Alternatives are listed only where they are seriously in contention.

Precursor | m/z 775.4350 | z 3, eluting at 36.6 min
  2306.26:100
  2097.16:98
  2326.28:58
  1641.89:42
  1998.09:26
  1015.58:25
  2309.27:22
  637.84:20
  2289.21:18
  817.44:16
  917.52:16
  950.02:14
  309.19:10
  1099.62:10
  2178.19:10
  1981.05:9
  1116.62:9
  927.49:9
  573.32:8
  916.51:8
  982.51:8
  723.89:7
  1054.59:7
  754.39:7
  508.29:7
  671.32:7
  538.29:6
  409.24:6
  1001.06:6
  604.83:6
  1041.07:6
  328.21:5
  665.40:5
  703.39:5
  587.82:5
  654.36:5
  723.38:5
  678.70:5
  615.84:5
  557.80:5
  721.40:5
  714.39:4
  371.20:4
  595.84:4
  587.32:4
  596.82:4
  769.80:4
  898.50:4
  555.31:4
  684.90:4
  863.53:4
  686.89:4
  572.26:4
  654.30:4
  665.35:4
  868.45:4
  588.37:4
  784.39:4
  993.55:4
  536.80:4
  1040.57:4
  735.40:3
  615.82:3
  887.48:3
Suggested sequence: QVVVEKPVNNTTVVNDKDVVK, 99%
Modified residues: none
Formula: C101H174N28O34
Intensity explained: 47%
Precursor neutral mass: 2323.283 Da
Peaks accounted for:
  2306.26:100 (?)
  2097.16:98 (y19)
  2326.28:58 (?)
  1641.89:42 (y15)
  1998.09:26 (y18)
  1015.58:25 (y9)
  2309.27:22 (?)
  637.84:20 (?)
  2289.21:18 (?)
  817.44:16 (y7)
  917.52:16 (?)
  950.02:14 (y17 2+)
  309.19:10 (b3-H2O)
  1099.62:10 (y10-NH3)
  2178.19:10 (b20)
  1981.05:9 (y18-NH3)
  1116.62:9 (y10)
  927.49:9 (?)
  573.32:8 (?)
  916.51:8 (y8)
  982.51:8 (?)
  723.89:7 (y13 2+ isotope)
  1054.59:7 (?)
  754.39:7 (?)
  508.29:7 (y9 2+)
  671.32:7 (?)
  538.29:6 (b5-NH3)
  409.24:6 (b4-NH3)
  1001.06:6 (?)
  604.83:6 (b11 2+)
  1041.07:6 (?)
  328.21:5 (?)
  665.40:5 (b6-H2O)
  703.39:5 (y6)
  587.82:5 (?)
  654.36:5 (?)
  723.38:5 (y13 2+)
  678.70:5 (?)
  615.84:5 (?)
  557.80:5 (?)
  721.40:5 (?)
  714.39:4 (y13-H2O 2+)
  371.20:4 (?)
  595.84:4 (b11-H2O 2+)
  587.32:4 (?)
  596.82:4 (?)
  769.80:4 (?)
  898.50:4 (y8-H2O)
  555.31:4 (b5)
  684.90:4 (?)
  863.53:4 (?)
  686.89:4 (?)
  572.26:4 (?)
  654.30:4 (?)
  665.35:4 (?)
  868.45:4 (?)
  588.37:4 (y5)
  784.39:4 (?)
  993.55:4 (?)
  536.80:4 (?)
  1040.57:4 (y19-NH3 2+)
  735.40:3 (?)
  615.82:3 (?)
  887.48:3 (?)

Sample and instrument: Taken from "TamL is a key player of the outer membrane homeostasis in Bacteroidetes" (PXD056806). Organism(s): Flavobacterium johnsoniae. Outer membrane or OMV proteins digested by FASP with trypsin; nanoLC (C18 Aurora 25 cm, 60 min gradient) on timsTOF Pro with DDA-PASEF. Conditions of this sample: medium: CYE medium. Digestion: trypsin. Spectrometer: timsTOF Pro.